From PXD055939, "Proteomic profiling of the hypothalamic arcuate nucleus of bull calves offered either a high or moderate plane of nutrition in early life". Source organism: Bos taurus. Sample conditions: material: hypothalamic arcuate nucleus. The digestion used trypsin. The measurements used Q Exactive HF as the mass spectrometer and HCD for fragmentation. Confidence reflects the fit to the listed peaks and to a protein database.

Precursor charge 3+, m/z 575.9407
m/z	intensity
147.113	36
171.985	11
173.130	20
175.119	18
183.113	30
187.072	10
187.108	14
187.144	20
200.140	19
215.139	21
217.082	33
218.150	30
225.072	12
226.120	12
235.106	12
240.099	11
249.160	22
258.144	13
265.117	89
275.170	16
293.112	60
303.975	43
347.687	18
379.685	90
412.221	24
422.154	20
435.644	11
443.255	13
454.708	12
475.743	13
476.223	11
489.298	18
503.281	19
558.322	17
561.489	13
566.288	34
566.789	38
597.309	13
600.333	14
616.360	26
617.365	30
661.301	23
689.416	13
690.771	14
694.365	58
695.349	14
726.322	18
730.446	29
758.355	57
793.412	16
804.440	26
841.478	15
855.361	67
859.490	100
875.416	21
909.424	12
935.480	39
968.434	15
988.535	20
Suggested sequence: THLC(+57.02)DVEIPGQGPM(+15.99)R
Estimated probability: 90%
Mods: carbamidomethylation on C4 and oxidation on M14
Chemical formula: C71H116N22O24S2
Theoretical neutral mass: 1724.7974 Da
Mass error: +1.6 ppm
Intensity explained: 20%
Protein match: Deaminated glutathione amidase (NIT1, Q32LH4)
Protein positions: 163-177
Protein's organism: Bos taurus
Residues whose order the peaks leave open: T1-V6, G10-Q11, G12-M14
Ion assignments: 175.12 y1 | 379.69 y7²⁺ | 476.22 y4 | 597.31 y6-CH4SO | 661.30 y6 | 726.32 b6 | 758.36 y7 | 855.36 b7 | 968.43 b8